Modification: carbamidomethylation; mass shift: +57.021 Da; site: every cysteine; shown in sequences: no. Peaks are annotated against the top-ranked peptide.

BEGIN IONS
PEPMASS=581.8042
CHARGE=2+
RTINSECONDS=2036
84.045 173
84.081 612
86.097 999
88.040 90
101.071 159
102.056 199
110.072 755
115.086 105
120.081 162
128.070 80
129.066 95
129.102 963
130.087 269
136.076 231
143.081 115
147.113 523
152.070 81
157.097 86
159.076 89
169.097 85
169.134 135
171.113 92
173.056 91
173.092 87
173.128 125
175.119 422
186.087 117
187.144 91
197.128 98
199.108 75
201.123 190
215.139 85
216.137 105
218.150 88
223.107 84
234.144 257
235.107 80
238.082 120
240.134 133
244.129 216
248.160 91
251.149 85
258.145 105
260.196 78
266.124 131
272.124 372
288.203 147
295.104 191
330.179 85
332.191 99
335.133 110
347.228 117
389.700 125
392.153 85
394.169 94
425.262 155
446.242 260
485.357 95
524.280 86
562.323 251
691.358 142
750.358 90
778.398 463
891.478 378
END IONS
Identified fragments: 86.097 L/I immonium, 110.072 H immonium, 778.398 y6, 175.119 y1, 891.478 y7, 272.124 b3, 446.242 y7++, 562.323 y4, 244.129 a3, 102.056 E immonium, 84.045 E-H2O immonium, 425.262 y3, 288.203 y2, 691.358 y5, 389.700 y6++, 173.056 b2, 88.040 a1
Top hit: DGVLSEHHIR
Conf.: firm
Formula: C49H79N17O16; Theoretical neutral mass: 1161.5891 Da; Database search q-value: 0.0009; Protein: Fatty acid-binding protein homolog 3 (lbp-3, Q20222); Precursor neutral mass: 1161.594 Da

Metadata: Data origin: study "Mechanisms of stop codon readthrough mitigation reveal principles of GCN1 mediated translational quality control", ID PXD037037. The study's record names Caenorhabditis elegans and Homo sapiens. Proteolysis: trypsin. Tandem mass spectra were obtained on Q Exactive HF by means of HCD fragmentation.